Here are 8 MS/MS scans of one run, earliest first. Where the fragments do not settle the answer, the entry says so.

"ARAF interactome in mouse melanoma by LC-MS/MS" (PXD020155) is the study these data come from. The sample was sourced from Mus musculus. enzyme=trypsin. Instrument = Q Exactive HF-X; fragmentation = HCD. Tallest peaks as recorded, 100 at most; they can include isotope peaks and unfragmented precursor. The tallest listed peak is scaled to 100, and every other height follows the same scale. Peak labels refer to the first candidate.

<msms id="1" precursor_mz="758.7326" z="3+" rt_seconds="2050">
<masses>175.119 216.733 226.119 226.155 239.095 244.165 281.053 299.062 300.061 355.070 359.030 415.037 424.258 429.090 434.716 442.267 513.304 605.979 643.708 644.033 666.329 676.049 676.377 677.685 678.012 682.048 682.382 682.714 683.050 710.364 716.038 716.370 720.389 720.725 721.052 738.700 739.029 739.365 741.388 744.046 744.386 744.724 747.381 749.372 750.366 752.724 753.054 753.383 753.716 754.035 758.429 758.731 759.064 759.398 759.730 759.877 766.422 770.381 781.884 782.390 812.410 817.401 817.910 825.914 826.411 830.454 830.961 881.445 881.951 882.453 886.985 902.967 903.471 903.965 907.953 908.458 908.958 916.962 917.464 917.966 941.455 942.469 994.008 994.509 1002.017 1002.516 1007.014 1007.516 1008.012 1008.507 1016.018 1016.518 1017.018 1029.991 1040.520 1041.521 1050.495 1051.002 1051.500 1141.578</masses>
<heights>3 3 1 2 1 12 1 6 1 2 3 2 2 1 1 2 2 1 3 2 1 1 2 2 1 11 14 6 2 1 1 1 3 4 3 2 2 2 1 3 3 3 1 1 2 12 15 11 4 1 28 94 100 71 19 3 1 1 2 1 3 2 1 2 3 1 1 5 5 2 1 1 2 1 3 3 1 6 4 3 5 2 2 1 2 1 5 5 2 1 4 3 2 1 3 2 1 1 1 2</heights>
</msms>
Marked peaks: 244.165 -> y2 | 442.267 -> y4 | 513.304 -> y5 | 830.454 -> y16²⁺ | 643.708 -> y18³⁺ | 682.048 -> y19³⁺ | 720.389 -> y20³⁺ | 434.716 -> b7²⁺ | 781.884 -> b14²⁺ | 817.401 -> b15²⁺ | 881.445 -> b16²⁺ | 916.962 -> b17²⁺ | 1016.018 -> b19²⁺ | 226.155 -> y2-H2O | 424.258 -> y4-H2O | 907.953 -> b17-H2O²⁺ | 1007.014 -> b19-H2O²⁺ | 752.724 -> precursor-H2O³⁺ | 758.731 -> precursor³⁺ | 682.382 -> y19³⁺ 13C | 682.714 -> y19³⁺ 13C2 | 683.050 -> y19³⁺ 13C3 | 720.725 -> y20³⁺ 13C | 753.054 -> precursor-H2O³⁺ 13C | 753.383 -> precursor-H2O³⁺ 13C2 | 753.716 -> precursor-H2O³⁺ 13C3 | 759.064 -> precursor³⁺ 13C | 759.398 -> precursor³⁺ 13C2 | 759.730 -> precursor³⁺ 13C3 | 782.390 -> b14²⁺ 13C | 817.910 -> b15²⁺ 13C | 830.961 -> y16²⁺ 13C | 881.951 -> b16²⁺ 13C | 882.453 -> b16²⁺ 13C2 | 908.458 -> b17-H2O²⁺ 13C | 908.958 -> b17-H2O²⁺ 13C2 | 917.464 -> b17²⁺ 13C | 917.966 -> b17²⁺ 13C2 | 1007.516 -> b19-H2O²⁺ 13C | 1008.012 -> b19-H2O²⁺ 13C2 | 1008.507 -> b19-H2O²⁺ 13C3 | 1016.518 -> b19²⁺ 13C | 1017.018 -> b19²⁺ 13C2
Call: DDDRIPRPQPAATEAKAPTPK - good, 90%
Precursor error: -0.2 ppm; Backbone bonds with an ion: 10 of 20; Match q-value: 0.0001; Protein: La-related protein 4 (Larp4, Q8BWW4)
Probable co-eluting peptide: SSSNTVESTSLYNK/2 at m/z 758.86, with 812.410 -> y7 | 941.455 -> y8 | 1040.520 -> y9 | 1141.578 -> y10

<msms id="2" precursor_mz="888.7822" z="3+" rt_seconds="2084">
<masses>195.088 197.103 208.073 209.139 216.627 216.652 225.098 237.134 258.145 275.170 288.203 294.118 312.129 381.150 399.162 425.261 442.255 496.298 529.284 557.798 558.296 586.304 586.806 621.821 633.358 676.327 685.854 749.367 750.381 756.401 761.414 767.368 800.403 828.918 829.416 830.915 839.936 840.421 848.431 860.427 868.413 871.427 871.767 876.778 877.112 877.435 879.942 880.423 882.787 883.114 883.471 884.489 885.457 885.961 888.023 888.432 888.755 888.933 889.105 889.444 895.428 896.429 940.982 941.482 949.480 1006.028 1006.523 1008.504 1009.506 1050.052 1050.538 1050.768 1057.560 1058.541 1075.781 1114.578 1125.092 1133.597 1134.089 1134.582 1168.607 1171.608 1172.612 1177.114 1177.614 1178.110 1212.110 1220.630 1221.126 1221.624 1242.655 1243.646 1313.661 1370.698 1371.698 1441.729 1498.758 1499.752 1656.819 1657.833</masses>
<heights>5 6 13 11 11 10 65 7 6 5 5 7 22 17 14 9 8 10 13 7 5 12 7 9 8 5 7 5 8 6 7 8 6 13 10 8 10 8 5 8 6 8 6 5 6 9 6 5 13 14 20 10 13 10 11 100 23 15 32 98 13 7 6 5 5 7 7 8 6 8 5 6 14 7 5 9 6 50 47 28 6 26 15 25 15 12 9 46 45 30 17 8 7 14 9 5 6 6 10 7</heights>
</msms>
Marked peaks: 288.203 -> y2 | 425.261 -> y3 | 496.298 -> y4 | 633.358 -> y5 | 761.414 -> y6 | 1057.560 -> y9 | 529.284 -> y9²⁺ | 1114.578 -> y10 | 557.798 -> y10²⁺ | 1171.608 -> y11 | 586.304 -> y11²⁺ | 1242.655 -> y12 | 621.821 -> y12²⁺ | 1313.661 -> y13 | 1370.698 -> y14 | 685.854 -> y14²⁺ | 1441.729 -> y15 | 1498.758 -> y16 | 800.403 -> y17²⁺ | 1656.819 -> y18 | 828.918 -> y18²⁺ | 885.457 -> y19²⁺ | 949.480 -> y20²⁺ | 1006.028 -> y21²⁺ | 1133.597 -> y24²⁺ | 1177.114 -> y25²⁺ | 1220.630 -> y26²⁺ | 225.098 -> b2 | 312.129 -> b3 | 399.162 -> b4 | 767.368 -> b8 | 895.428 -> b9 | 1008.504 -> b10 | 676.327 -> b15²⁺ | 940.982 -> y20-NH3²⁺ | 1125.092 -> y24-NH3²⁺ | 1168.607 -> y25-NH3²⁺ | 1212.110 -> y26-NH3²⁺ | 294.118 -> b3-H2O | 381.150 -> b4-H2O | 749.367 -> b8-H2O | 197.103 -> a2 | 882.787 -> precursor-H2O³⁺ | 558.296 -> y10²⁺ 13C | 586.806 -> y11²⁺ 13C | 829.416 -> y18²⁺ 13C | 883.114 -> precursor-H2O³⁺ 13C | 885.961 -> y19²⁺ 13C | 896.429 -> b9 13C | 941.482 -> y20-NH3²⁺ 13C | 1006.523 -> y21²⁺ 13C | 1009.506 -> b10 13C | 1134.089 -> y24²⁺ 13C | 1134.582 -> y24²⁺ 13C2 | 1172.612 -> y11 13C | 1177.614 -> y25²⁺ 13C | 1178.110 -> y25²⁺ 13C2 | 1221.126 -> y26²⁺ 13C | 1221.624 -> y26²⁺ 13C2 | 1371.698 -> y14 13C | 1499.752 -> y16 13C | 1657.833 -> y18 13C
Call: SHSSPASLQLGTGAGAAGGPAQQHAHLR - firm, 99%
Precursor error: -1.1 ppm; Backbone bonds with an ion: 21 of 27; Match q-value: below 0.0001; Protein: WW domain-containing transcription regulator protein 1 (Wwtr1, Q9EPK5)

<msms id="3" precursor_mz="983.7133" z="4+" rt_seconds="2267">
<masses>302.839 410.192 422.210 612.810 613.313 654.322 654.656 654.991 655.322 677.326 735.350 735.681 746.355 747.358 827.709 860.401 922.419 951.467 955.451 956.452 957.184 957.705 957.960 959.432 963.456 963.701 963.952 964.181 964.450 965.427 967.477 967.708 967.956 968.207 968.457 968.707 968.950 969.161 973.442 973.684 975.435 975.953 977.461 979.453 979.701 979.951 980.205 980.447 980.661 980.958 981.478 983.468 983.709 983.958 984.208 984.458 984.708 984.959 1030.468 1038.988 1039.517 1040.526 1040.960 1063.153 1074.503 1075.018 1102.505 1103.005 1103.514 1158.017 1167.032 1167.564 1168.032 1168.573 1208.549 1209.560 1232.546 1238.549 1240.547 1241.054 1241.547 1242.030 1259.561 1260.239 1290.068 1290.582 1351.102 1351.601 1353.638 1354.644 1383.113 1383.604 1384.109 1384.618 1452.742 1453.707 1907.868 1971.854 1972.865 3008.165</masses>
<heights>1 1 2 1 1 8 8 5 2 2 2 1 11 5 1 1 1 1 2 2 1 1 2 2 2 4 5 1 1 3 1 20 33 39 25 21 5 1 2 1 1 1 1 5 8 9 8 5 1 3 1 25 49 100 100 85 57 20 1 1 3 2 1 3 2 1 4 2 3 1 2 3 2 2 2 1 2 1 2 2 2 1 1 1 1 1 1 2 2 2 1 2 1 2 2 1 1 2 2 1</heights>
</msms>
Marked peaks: 654.322 -> y17³⁺ | 1102.505 -> y20²⁺ | 735.350 -> y20³⁺ | 1167.032 -> y21²⁺ | 1240.547 -> y22²⁺ | 1290.068 -> y23²⁺ | 860.401 -> y23³⁺ | 1383.113 -> y25²⁺ | 922.419 -> y25³⁺ | 1030.468 -> y28³⁺ | 746.355 -> b6 | 422.210 -> b7²⁺ | 1039.517 -> b9 | 1167.564 -> b10 | 612.810 -> b11²⁺ | 1353.638 -> b12 | 677.326 -> b12²⁺ | 1452.742 -> b13 | 1971.854 -> b18 | 1074.503 -> b30³⁺ | 1158.017 -> y21-H2O²⁺ | 1208.549 -> y22-CH4SO²⁺ | 1907.868 -> b18-CH4SO | 967.708 -> precursor-CH4SO⁴⁺ | 979.453 -> precursor-NH3⁴⁺ | 983.709 -> precursor⁴⁺ | 613.313 -> b11²⁺ 13C | 654.656 -> y17³⁺ 13C | 654.991 -> y17³⁺ 13C2 | 655.322 -> y17³⁺ 13C3 | 735.681 -> y20³⁺ 13C | 747.358 -> b6 13C | 967.956 -> precursor-CH4SO⁴⁺ 13C | 968.207 -> precursor-CH4SO⁴⁺ 13C2 | 968.457 -> precursor-CH4SO⁴⁺ 13C3 | 979.701 -> precursor-NH3⁴⁺ 13C | 979.951 -> precursor-NH3⁴⁺ 13C2 | 980.205 -> precursor-NH3⁴⁺ 13C3 | 983.958 -> precursor⁴⁺ 13C | 984.208 -> precursor⁴⁺ 13C2 | 984.458 -> precursor⁴⁺ 13C3 | 1040.526 -> b9 13C | 1103.005 -> y20²⁺ 13C | 1103.514 -> y20²⁺ 13C2 | 1168.573 -> b10 13C | 1241.054 -> y22²⁺ 13C | 1241.547 -> y22²⁺ 13C2 | 1354.644 -> b12 13C | 1383.604 -> y25²⁺ 13C | 1384.109 -> y25²⁺ 13C2 | 1384.618 -> y25²⁺ 13C3 | 1972.865 -> b18 13C
Call: RPQYSNPPVQGEVM(ox)EGADNQGAGEQGRPVRQNMYR - good, 90%
Precursor error: +0.1 ppm; Backbone bonds with an ion: 11 of 34; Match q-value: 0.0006; Protein: Y-box-binding protein 1 (Ybx1, P62960)

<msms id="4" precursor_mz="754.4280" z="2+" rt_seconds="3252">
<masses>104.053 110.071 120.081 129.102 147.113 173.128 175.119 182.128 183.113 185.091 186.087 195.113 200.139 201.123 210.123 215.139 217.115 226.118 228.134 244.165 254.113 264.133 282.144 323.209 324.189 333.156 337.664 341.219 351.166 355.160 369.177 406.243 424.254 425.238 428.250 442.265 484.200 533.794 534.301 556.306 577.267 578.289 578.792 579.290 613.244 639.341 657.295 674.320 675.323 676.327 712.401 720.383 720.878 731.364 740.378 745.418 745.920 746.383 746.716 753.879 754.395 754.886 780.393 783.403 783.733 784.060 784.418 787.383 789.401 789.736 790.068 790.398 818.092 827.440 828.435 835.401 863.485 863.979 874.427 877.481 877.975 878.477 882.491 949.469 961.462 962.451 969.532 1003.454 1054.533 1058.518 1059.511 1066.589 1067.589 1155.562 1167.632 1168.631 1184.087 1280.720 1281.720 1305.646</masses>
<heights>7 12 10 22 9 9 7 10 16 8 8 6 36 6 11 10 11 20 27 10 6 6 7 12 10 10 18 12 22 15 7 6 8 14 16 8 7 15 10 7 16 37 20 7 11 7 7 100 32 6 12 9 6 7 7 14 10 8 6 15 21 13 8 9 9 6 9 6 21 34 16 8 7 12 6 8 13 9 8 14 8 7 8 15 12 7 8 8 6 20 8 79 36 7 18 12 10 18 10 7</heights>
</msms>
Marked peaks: 147.113 -> y1 | 244.165 -> y2 | 428.250 -> y4 | 556.306 -> y5 | 712.401 -> y7 | 882.491 -> y9 | 969.532 -> y10 | 1066.589 -> y11 | 533.794 -> y11²⁺ | 1167.632 -> y12 | 1280.720 -> y13 | 228.134 -> b2 | 341.219 -> b3 | 442.265 -> b4 | 129.102 -> y1-H2O | 210.123 -> b2-H2O | 323.209 -> b3-H2O | 324.189 -> b3-NH3 | 424.254 -> b4-H2O | 425.238 -> b4-NH3 | 200.139 -> a2 | 745.418 -> precursor-H2O²⁺ | 264.133 -> int(PSP-H2O) | 282.144 -> int(PSP) | 534.301 -> y11²⁺ 13C | 745.920 -> precursor-H2O²⁺ 13C | 1067.589 -> y11 13C | 1168.631 -> y12 13C | 1281.720 -> y13 13C
Call: QVLTPSGLGVQPSPK - firm, 99%
Precursor error: +0.6 ppm; Backbone bonds with an ion: 10 of 14; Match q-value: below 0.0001; Protein: Kelch domain-containing protein 4 (Klhdc4, Q921I2)

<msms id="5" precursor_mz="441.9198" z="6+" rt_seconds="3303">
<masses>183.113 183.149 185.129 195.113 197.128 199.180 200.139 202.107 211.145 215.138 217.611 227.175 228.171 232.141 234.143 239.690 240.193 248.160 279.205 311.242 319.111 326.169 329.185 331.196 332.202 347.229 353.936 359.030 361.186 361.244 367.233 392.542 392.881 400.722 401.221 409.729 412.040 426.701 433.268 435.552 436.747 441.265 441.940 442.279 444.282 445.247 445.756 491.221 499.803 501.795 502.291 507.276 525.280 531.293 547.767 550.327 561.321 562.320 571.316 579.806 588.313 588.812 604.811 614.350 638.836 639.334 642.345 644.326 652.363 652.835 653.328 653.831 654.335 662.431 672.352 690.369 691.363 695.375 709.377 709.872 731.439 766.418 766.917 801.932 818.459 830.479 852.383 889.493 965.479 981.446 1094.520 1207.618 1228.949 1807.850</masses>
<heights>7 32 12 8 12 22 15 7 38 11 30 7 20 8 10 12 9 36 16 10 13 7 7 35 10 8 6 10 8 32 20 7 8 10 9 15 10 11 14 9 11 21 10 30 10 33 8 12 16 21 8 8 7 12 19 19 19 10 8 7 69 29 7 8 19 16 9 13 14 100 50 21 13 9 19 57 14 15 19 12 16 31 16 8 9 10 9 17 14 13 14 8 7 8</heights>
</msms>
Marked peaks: 248.160 -> y2 | 361.244 -> y3 | 561.321 -> y5 | 690.369 -> y6 | 818.459 -> y7 | 409.729 -> y7²⁺ | 889.493 -> y8 | 445.247 -> y8²⁺ | 501.795 -> y9²⁺ | 228.171 -> b2 | 766.418 -> b13²⁺ | 672.352 -> y6-H2O | 400.722 -> y7-H2O²⁺ | 436.747 -> y8-NH3²⁺ | 614.350 -> y11-NH3²⁺ | 211.145 -> b2-NH3 | 401.221 -> y7-H2O²⁺ 13C | 562.320 -> y5 13C | 766.917 -> b13²⁺ 13C
Call: VKPLLNSIRHEDELLAKEAELTK - good, 90%
Precursor error: -0.0 ppm; Backbone bonds with an ion: 9 of 22; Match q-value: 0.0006; Protein: Myosin-9 (Myh9, Q8VDD5)

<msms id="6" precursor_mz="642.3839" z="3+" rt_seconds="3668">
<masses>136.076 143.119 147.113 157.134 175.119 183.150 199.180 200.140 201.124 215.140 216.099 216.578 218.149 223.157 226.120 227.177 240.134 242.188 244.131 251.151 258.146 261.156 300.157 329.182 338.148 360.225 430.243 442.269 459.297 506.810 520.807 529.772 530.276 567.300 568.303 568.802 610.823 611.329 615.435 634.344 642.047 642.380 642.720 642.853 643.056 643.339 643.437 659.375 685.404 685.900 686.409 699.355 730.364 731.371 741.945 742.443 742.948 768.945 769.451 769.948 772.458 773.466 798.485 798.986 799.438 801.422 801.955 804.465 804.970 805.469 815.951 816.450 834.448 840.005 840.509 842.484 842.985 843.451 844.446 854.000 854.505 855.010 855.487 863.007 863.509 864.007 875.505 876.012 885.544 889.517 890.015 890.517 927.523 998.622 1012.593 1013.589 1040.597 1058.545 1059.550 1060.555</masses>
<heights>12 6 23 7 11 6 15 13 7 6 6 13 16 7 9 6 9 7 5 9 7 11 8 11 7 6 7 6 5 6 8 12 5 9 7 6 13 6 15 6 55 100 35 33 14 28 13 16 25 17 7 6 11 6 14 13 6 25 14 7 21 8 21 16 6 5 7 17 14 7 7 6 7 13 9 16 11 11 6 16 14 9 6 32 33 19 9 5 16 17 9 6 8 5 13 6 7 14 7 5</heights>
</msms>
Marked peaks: 147.113 -> y1 | 261.156 -> y2 | 360.225 -> y3 | 459.297 -> y4 | 659.375 -> y6 | 772.458 -> y7 | 885.544 -> y8 | 998.622 -> y9 | 842.484 -> y15²⁺ | 242.188 -> b2 | 799.438 -> b7 | 927.523 -> b8 | 1040.597 -> b9 | 520.807 -> b9²⁺ | 244.131 -> y2-NH3 | 442.269 -> y4-NH3 | 642.380 -> precursor³⁺ | 300.157 -> int(DAI) | 642.720 -> precursor³⁺ 13C | 643.056 -> precursor³⁺ 13C2 | 773.466 -> y7 13C | 842.985 -> y15²⁺ 13C
Call: LKDAIEEKIIIAEVVNK - firm, 99%
Precursor error: +2.8 ppm; Backbone bonds with an ion: 10 of 16; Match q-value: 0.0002; Protein: Unconventional myosin-Ib (Myo1b, P46735)

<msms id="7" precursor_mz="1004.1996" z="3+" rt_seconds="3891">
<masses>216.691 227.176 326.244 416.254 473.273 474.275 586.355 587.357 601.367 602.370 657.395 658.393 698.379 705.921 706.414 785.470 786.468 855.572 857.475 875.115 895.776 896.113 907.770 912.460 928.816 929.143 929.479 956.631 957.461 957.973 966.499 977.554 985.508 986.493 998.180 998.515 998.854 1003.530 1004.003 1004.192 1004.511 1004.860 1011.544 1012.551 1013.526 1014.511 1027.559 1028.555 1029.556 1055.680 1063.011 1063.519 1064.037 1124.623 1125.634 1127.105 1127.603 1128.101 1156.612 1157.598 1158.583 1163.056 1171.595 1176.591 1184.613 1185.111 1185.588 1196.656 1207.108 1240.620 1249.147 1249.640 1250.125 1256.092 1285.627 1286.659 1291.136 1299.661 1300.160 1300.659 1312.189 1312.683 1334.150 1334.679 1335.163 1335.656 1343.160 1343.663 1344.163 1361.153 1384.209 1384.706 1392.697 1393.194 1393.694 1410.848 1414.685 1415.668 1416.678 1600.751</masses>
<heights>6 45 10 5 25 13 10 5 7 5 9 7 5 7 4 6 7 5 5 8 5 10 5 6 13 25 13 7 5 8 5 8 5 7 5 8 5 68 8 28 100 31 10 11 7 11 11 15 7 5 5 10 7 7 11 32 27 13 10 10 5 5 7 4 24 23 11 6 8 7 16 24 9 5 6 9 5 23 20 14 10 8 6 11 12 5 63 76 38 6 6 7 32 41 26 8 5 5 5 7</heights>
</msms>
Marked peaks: 855.572 -> y7 | 956.631 -> y8 | 1055.680 -> y9 | 657.395 -> y11²⁺ | 1410.848 -> y12 | 705.921 -> y12²⁺ | 1127.105 -> y20²⁺ | 1184.613 -> y21²⁺ | 1249.147 -> y22²⁺ | 1299.661 -> y23²⁺ | 1343.160 -> y24²⁺ | 1392.697 -> y25²⁺ | 966.499 -> y26³⁺ | 227.176 -> b2 | 326.244 -> b3 | 1415.668 -> b13 | 1600.751 -> b15 | 1240.620 -> y22-NH3²⁺ | 1291.136 -> y23-NH3²⁺ | 1334.150 -> y24-H2O²⁺ | 1334.679 -> y24-NH3²⁺ | 998.180 -> precursor-H2O³⁺ | 1004.192 -> precursor³⁺ | 998.515 -> precursor-H2O³⁺ 13C | 998.854 -> precursor-H2O³⁺ 13C2 | 1127.603 -> y20²⁺ 13C | 1128.101 -> y20²⁺ 13C2 | 1185.111 -> y21²⁺ 13C | 1249.640 -> y22²⁺ 13C | 1300.160 -> y23²⁺ 13C | 1300.659 -> y23²⁺ 13C2 | 1343.663 -> y24²⁺ 13C | 1344.163 -> y24²⁺ 13C2 | 1393.194 -> y25²⁺ 13C | 1393.694 -> y25²⁺ 13C2 | 1416.678 -> b13 13C
Call: LLVSTEDGNENSRANPEEVTQVVRIIK - firm, 99%
Precursor error: +1.3 ppm; Backbone bonds with an ion: 13 of 26; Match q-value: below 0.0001; Protein: 3'-5' exoribonuclease HELZ2 (Helz2, E9QAM5)

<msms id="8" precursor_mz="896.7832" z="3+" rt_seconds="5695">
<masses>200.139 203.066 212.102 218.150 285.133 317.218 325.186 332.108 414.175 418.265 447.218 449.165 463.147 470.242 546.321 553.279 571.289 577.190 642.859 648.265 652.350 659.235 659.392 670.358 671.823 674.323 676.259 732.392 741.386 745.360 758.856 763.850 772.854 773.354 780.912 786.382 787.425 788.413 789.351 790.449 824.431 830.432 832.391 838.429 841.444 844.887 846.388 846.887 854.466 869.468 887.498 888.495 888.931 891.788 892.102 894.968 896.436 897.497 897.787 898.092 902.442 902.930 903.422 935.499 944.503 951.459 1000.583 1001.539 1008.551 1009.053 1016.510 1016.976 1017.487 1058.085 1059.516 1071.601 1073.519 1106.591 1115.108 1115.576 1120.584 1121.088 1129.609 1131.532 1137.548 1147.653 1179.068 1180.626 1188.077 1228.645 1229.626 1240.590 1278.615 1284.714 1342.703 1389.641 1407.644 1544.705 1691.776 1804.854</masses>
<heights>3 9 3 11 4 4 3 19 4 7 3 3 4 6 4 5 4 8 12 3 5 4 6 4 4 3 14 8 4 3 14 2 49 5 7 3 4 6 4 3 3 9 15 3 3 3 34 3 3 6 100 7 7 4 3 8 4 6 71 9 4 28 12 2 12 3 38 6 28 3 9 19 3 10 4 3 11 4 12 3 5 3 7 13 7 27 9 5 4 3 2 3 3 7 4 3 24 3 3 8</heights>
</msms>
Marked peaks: 838.429 -> y8 | 1240.590 -> y12 | 894.968 -> y17²⁺ | 1059.516 -> y20²⁺ | 1278.615 -> b12
Call: SLALADDVDLQHVASVTDSFTGADLK - tentative, 60% or NGFEPASLKEEVGEEAIVELVENGK isolated at M+1 - speculative, 10%
More than one peptide fits the precursor and some of the fragments.